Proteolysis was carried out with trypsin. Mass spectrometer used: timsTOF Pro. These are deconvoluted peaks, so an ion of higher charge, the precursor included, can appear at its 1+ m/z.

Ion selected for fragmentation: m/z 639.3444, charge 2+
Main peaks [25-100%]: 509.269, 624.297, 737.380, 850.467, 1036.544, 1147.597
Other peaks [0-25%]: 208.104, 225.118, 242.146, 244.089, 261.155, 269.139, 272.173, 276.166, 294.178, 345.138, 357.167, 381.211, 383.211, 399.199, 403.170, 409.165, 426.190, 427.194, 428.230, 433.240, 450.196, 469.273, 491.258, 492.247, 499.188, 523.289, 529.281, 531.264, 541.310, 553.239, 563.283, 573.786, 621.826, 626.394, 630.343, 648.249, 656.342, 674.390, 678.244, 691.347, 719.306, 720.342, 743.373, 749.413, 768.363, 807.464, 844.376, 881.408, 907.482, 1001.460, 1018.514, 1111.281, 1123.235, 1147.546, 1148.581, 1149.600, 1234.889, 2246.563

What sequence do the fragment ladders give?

A precursor at m/z 639.3444 with charge 2+ means a neutral mass of 1276.674 Da.

y series (read from the C-terminus; start 19.018, water plus a proton):
y2 294.178: +275.160 = a mass that would fit F + K
y3 381.211: +87.033 = S
y4 509.269: +128.058 = Q
y5 624.297: +115.028 = D
y6 737.380: +113.083 = L/I
y7 850.467: +113.087 = L/I
y8 1036.544: +186.077 = W
Last y -> MH+ (whole peptide): 241.14 = a mass that would fit L/I + Q

b series, N-terminal residue first, counted from a proton (1.007):
b2 242.146: +241.139 = a mass that would fit L/I + Q
b3 428.230: +186.084 = W
b4 541.310: +113.080 = L/I

That gives [241.139 Da]WLLDQS[275.160 Da]; these steps do not settle the rest. Mass does not tell L from I, so L stands for either.

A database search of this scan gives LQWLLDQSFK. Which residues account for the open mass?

241.139 = LQ (calculated 241.143)
275.160 = FK (calculated 275.163)
Calculated mass 1276.682 Da; observed 1276.674 Da.

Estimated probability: 99%
Assignments: 242.146 (b2), 294.178 (y2), 381.211 (y3), 428.230 (b3), 491.258 (y4-H2O), 492.247 (y4-NH3), 509.269 (y4), 541.310 (b4), 624.297 (y5), 630.343 (prec-H2O^2), 720.342 (y6-NH3), 737.380 (y6), 850.467 (y7), 1036.544 (y8)